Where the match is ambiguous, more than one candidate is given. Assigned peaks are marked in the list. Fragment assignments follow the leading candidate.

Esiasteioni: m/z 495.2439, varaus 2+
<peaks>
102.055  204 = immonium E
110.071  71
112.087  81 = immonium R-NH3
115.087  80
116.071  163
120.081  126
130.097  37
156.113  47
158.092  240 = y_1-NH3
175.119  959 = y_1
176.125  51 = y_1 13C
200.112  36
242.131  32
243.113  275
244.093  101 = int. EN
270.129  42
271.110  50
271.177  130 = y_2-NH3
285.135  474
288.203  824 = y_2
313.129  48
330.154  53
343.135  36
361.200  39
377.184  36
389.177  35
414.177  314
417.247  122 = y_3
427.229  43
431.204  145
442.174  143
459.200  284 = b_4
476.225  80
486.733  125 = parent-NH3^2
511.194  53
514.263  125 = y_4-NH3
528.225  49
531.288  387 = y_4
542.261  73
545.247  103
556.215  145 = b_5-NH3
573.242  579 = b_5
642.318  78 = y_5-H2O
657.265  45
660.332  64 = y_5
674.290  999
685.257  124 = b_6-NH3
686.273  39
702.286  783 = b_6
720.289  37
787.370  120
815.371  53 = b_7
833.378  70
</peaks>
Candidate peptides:
  SELENELR	high
Molecular formula: C40H68N12O17; Calculated mass: 988.4825 Da; Matched intensity: 58%; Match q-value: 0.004; Precursor neutral mass: 988.473 Da; Order not shown by the fragments: S1-L3

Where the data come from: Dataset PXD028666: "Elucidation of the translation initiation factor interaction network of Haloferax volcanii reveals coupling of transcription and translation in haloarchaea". The sample was sourced from Haloferax volcanii. Sample details: material: cytoplasmic extract, nickel affinity eluate; extract: His6-tag co-affinity isolation, tryptic digest. Digestion was done with trypsin. Instrument used: LTQ Orbitrap Velos. Fragmentation used: HCD.